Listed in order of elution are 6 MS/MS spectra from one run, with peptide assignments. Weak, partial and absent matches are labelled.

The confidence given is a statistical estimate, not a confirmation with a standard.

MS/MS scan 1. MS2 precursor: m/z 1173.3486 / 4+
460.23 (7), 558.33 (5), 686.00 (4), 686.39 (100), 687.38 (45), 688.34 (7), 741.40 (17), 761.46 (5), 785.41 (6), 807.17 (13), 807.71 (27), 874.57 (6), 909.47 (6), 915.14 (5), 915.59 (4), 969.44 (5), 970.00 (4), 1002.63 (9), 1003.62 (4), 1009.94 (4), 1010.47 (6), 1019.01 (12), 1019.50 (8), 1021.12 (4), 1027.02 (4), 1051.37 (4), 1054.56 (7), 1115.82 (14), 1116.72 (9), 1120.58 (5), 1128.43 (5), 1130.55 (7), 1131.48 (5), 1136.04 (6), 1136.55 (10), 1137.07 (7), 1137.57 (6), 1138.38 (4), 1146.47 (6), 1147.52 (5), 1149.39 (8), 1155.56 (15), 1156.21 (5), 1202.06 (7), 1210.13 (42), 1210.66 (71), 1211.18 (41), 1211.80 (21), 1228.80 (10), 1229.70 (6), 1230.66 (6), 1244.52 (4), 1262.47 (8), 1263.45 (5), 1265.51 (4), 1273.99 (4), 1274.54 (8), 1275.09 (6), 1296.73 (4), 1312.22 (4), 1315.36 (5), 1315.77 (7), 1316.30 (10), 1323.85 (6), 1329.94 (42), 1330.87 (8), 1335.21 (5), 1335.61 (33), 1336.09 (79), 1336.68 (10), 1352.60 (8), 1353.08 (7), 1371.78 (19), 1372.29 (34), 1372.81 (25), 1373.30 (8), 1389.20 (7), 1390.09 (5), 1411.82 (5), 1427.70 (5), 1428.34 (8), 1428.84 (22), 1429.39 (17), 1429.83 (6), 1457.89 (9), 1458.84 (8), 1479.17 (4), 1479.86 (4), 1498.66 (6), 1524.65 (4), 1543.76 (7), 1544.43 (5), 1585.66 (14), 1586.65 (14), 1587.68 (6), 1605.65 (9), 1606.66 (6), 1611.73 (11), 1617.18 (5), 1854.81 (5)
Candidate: (tmtpro)-SLAANLQLLTQGQSEQK(tmtpro)PLILTEDDDEDDDVPEGVER as its M+1 isotope - less likely, 30%; else (tmtpro)-SLAANLQLLTQGQSEQ(deam)K(tmtpro)PLILTEDDDEDDDVPEGVER - less likely, 30%; else (tmtpro)-SLAANLQLLTQGQ(deam)SEQK(tmtpro)PLILTEDDDEDDDVPEGVER - less likely, 10%; else (tmtpro)-SLAANLQLLTQ(deam)GQSEQK(tmtpro)PLILTEDDDEDDDVPEGVER - less likely, 10%; else other - less likely, 20%
Ion assignments (first sequence):
y6	686.39
b17^2	1210.66
y6 isotope	687.38
b10	1329.94
b21^2	1428.84
b20^2	1371.78
b8	1115.82
b9	1228.80
b7	1002.63
b11	1457.89
b8 isotope	1116.72
b10 isotope	1330.87
y21^2	1352.60
b11 isotope	1458.84
y4	460.23
y10	1130.55
y7	785.41
b9 isotope	1229.70
b6	874.57
y20^2	1136.04
b19^2	1315.36
y10 isotope	1131.48
b5	761.46
b22^2	1479.17
b7 isotope	1003.62

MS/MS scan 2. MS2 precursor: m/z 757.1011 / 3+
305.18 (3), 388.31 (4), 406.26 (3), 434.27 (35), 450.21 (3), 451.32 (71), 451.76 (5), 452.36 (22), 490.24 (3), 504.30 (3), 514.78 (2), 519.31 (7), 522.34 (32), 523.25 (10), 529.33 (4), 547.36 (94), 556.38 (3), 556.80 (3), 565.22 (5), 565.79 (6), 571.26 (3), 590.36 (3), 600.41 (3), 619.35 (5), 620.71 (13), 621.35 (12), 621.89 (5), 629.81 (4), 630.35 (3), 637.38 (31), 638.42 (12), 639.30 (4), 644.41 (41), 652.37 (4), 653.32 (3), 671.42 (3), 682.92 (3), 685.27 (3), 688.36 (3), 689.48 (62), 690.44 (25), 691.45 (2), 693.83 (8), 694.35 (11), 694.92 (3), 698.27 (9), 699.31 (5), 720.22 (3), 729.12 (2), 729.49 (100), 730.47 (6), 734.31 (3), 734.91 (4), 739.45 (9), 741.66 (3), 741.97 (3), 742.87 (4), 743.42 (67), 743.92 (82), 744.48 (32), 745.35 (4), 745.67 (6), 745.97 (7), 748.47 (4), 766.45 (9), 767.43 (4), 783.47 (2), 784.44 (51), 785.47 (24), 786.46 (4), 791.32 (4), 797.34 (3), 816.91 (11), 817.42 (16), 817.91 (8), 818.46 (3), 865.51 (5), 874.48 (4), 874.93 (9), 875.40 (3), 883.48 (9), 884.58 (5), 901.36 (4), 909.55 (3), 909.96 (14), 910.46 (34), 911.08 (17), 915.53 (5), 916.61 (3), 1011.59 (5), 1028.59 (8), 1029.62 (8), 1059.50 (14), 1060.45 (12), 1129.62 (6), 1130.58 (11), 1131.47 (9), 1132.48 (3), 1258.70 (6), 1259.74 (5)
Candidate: (tmtpro)-ALTVPELTQ(deam)QVFDAK(tmtpro) - highly likely, 95%
Ion assignments:
b11^2	743.92
y1	451.32
b4	689.48
y4	784.44
y1-NH3	434.27
b14^2	910.46
y2	522.34
y3	637.38
b4 isotope	690.44
y4 isotope	785.47
b12^2	817.42
y8^2	621.35
y3 isotope	638.42
b10^2	694.35
y2 isotope	523.25
y4-H2O	766.45
b13^2	874.93
y5	883.48
b7	1028.59
b9	1258.70
b8	1129.62
y3-H2O	619.35
b6	915.53
y5 isotope	884.58
b9 isotope	1259.74
y6	1011.59
b6 isotope	916.61
y2-H2O	504.30
b3	590.36
b4-H2O	671.42
b7^2	514.78

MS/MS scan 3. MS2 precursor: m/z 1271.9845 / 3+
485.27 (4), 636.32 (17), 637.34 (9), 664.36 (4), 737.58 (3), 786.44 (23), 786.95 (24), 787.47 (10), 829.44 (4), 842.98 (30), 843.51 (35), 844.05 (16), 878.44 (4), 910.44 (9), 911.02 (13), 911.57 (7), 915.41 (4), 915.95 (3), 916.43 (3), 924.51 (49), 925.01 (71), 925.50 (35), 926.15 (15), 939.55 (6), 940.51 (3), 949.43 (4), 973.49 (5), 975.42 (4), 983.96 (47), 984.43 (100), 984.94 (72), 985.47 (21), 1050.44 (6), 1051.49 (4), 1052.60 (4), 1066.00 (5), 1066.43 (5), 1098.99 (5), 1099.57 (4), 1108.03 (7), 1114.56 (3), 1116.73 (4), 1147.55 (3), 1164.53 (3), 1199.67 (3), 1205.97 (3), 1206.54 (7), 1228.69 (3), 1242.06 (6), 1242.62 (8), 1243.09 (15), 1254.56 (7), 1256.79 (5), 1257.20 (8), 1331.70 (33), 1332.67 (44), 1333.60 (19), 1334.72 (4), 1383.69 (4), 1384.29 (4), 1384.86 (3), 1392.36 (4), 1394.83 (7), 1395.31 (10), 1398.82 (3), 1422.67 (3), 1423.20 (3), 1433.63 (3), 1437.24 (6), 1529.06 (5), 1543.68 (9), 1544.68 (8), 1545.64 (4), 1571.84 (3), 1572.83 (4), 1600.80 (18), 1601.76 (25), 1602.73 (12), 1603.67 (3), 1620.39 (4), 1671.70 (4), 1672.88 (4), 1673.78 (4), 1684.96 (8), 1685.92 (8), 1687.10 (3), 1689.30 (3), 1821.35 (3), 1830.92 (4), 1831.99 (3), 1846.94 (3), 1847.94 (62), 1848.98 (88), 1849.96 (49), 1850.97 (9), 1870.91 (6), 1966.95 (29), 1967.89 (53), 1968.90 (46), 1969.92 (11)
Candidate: (tmtpro)-K(tmtpro)SDLFQEDLYPPTAGPDPALTAEEW(diox)LGGR - more likely than not, 80%; else other - less likely, 20%
Ion assignments:
y19^2	984.43
b10 isotope	1848.98
b10^2	925.01
b10	1847.94
y12	1331.70
b9^2	842.98
y19	1966.95
b8^2	786.44
y15	1600.80
y14	1543.68
b17^2	1242.62
b9 isotope	1685.92
y14 isotope	1544.68
b9	1684.96
b3	939.55
y9	1050.44
y16 isotope	1672.88
y7	878.44
y9 isotope	1051.49
y16	1671.70
y8	949.43
b8 isotope	1572.83
b5	1199.67
b8	1571.84
b1	737.58
b3 isotope	940.51

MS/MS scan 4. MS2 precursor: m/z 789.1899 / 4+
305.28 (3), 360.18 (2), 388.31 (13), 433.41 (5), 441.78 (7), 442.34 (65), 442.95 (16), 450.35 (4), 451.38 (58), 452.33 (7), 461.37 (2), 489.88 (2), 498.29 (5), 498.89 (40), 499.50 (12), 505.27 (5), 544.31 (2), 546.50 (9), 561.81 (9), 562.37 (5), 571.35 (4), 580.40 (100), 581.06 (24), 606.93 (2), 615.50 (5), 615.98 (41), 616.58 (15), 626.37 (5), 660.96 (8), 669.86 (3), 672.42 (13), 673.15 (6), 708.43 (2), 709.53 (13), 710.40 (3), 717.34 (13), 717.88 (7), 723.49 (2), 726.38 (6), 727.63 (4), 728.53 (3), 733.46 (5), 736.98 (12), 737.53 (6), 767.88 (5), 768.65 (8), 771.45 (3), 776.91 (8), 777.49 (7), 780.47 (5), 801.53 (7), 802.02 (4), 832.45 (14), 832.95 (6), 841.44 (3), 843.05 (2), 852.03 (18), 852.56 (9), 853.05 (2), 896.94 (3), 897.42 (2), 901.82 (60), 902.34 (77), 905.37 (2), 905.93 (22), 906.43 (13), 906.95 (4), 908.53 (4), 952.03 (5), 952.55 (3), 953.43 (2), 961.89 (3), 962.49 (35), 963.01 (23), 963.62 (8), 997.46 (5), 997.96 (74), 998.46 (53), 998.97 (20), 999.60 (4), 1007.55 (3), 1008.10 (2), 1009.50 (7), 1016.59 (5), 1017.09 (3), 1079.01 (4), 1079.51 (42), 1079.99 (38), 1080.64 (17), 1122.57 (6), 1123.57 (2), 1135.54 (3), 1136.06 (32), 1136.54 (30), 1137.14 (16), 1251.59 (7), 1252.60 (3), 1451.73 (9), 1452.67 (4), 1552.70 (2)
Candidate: (tmtpro)-ADLEM(ox)Q(deam)IESLTEELAYLK(tmtpro)K(tmtpro) - highly likely, 95%
Ion assignments:
y4^2	580.40
b15^2	997.96
y2^2	442.34
y1	451.38
b16^2	1079.51
y5^2	615.98
y3^2	498.89
b14^2	962.49
b17^2	1136.06
b13^2	905.93
y9^2	852.03
b12-H2O^2	832.45
y6^2 or y12-H2O^3	672.42
b10-H2O^2	717.34
y7^2	736.98
b10	1451.73
b7^2	561.81
b9-H2O^2	660.96
b11^2	776.91
y1 isotope	452.33
b8	1251.59
b6	1009.50
b7	1122.57
b10^2	726.38
y12^2	1016.59
b4	733.46
y11^2	952.03
b10 isotope	1452.67
y10^2	908.53
b12^2	841.44
b9^2	669.86
b8 isotope	1252.60
b7 isotope	1123.57
b11	1552.70

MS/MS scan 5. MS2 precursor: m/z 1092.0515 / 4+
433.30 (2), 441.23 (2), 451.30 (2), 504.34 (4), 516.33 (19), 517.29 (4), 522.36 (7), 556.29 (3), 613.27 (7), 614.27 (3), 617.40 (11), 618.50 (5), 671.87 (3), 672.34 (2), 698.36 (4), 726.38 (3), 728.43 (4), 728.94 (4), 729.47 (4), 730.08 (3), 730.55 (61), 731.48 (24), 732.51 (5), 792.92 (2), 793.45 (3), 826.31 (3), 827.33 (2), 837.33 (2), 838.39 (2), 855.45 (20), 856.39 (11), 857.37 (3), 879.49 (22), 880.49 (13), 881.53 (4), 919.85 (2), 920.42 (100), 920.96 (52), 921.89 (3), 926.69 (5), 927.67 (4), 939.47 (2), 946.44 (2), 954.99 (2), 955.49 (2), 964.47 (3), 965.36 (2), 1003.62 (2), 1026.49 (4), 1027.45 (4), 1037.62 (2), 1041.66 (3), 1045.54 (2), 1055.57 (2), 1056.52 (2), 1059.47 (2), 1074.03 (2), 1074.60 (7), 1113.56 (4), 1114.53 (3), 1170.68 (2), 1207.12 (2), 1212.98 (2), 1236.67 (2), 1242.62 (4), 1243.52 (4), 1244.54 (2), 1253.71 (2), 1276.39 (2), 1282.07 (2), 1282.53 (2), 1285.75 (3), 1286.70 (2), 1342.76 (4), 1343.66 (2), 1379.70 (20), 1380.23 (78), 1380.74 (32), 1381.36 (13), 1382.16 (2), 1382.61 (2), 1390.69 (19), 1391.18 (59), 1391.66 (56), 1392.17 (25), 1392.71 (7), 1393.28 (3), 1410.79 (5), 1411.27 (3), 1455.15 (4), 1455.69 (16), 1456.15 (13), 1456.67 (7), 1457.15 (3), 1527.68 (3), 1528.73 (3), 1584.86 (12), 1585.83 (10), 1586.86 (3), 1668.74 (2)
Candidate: (tmtpro)-QALIPVDEDGLEPQVC(cam)VIELGGTVGDIESM(ox)PFIEAFR as its M+1 isotope - highly likely, 95%
Ion assignments:
b4	730.55
y25^2	1391.18
b4 isotope	731.48
y7	879.49
b11 or y26^2	1455.69
y7 isotope	880.49
b12	1584.86
b3	617.40
b12 isotope	1585.83
y4	522.36
b6	926.69
b3 isotope	618.50
y8	1026.49
y9	1113.56
b10	1342.76
y10	1242.62
y8 isotope	1027.45
y13	1527.68
y9 isotope	1114.53
b7	1041.66
b9	1285.75
y13 isotope	1528.73
b9 isotope	1286.70
b1	433.30
b10 isotope	1343.66

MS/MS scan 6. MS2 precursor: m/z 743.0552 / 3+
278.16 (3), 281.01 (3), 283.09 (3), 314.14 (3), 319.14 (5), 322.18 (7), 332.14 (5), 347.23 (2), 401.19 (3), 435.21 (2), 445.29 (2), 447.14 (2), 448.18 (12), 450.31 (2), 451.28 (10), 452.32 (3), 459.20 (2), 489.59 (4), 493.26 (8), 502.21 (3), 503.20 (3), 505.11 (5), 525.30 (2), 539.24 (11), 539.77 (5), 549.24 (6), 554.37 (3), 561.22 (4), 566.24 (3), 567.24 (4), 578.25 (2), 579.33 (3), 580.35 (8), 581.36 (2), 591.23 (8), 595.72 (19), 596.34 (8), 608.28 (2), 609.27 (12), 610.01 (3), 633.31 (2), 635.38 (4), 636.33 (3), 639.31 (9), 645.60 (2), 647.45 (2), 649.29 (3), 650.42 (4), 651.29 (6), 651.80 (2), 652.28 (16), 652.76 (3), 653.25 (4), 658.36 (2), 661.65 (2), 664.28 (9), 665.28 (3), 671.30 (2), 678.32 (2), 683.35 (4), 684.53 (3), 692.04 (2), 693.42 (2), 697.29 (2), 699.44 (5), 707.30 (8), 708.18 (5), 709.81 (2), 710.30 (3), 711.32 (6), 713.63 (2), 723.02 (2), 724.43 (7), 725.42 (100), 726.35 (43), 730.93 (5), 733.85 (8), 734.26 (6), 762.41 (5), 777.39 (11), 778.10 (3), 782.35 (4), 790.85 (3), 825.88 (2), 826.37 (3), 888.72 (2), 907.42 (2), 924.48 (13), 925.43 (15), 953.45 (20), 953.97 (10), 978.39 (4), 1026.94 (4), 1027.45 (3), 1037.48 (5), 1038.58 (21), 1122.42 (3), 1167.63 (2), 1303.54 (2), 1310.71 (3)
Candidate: (tmtpro)-DQ(deam)EGQDVLLFIDNIFR - about even, 50%; else (tmtpro)-DQEGQ(deam)DVLLFIDNIFR - less likely, 30%; else other - less likely, 20%
Same sequence; the site is what is uncertain.
Ion assignments (first sequence):
b10^2	725.42
b14^2	953.45
b8^2	595.72
b9^2	652.28
y7	924.48
b7^2	539.24
y6	777.39
y5	664.28
y2	322.18
y8	1037.48
b6	978.39
y5 isotope	665.28
y3	435.21
b3	678.32
b9	1303.54

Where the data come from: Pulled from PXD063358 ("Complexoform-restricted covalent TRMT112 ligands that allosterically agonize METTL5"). The sample derives from Homo sapiens. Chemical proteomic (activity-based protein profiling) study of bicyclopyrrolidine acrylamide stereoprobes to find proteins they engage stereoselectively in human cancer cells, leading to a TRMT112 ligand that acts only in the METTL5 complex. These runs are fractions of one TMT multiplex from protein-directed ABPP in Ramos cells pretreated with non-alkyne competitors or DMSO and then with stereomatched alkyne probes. The proteins underwent trypsin digestion. Fragmented by CID. Low-resolution MS/MS; allow 0.5 m/z on fragment masses.